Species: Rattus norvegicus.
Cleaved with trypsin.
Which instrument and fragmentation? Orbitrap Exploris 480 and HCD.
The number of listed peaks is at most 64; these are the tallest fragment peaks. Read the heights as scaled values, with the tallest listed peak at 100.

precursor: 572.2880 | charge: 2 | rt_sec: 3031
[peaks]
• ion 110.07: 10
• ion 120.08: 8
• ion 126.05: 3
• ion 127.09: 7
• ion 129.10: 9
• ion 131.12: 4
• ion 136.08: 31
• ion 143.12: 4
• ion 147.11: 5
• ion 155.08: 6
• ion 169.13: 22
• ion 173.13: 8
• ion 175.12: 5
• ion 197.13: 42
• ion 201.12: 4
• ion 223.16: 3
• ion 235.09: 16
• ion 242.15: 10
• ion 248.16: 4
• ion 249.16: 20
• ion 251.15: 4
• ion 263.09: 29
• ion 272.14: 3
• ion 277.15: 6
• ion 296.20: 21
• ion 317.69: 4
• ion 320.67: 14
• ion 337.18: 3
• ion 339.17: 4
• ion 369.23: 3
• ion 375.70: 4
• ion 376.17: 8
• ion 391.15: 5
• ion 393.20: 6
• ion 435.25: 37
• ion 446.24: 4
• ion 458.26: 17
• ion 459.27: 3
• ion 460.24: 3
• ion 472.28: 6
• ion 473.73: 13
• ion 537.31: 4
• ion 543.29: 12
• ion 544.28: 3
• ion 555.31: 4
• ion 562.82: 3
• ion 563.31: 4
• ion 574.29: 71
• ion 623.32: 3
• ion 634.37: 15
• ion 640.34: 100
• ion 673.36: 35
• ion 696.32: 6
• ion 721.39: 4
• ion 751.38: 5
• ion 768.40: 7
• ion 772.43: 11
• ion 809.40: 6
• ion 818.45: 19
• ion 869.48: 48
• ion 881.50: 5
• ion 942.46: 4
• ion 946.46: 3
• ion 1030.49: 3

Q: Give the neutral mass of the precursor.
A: Computed: 1142.561 Da. Method: (m/z − 1.00728) × 2.

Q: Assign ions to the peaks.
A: 175.12 (y(1) +R), 446.24 (y(4) +PSS), 543.29 (y(5) +P), 272.14 (y(5)^2), 640.34 (y(6) +P), 320.67 (y(6)^2), 768.40 (y(7) +Q), 881.50 (y(8) +L), 1030.49 (y(9) +C[Methylthio]), 263.09 (b(2) +IC[Methylthio]), 376.17 (b(3) +L), 623.32 (y(6)-17), 751.38 (y(7)-17), 375.70 (y(7)-18^2), 235.09 (a(2)), 391.15 (int. C[Methylthio]LQ)

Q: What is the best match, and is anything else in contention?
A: IC[Methylthio]LQPPPSSR
ID confidence: very high
Could also be: -

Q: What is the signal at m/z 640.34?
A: The peak at m/z 640.34 is y(6): the last 6 residues (PPPSSR), charge 1+.

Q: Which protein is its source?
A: Valine--tRNA ligase (Vars1, Q04462), residues 40 to 49 (shared; other genes: 1).

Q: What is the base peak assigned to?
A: Peak at m/z 640.34, assigned y(6): the last 6 residues (PPPSSR), charge 1+.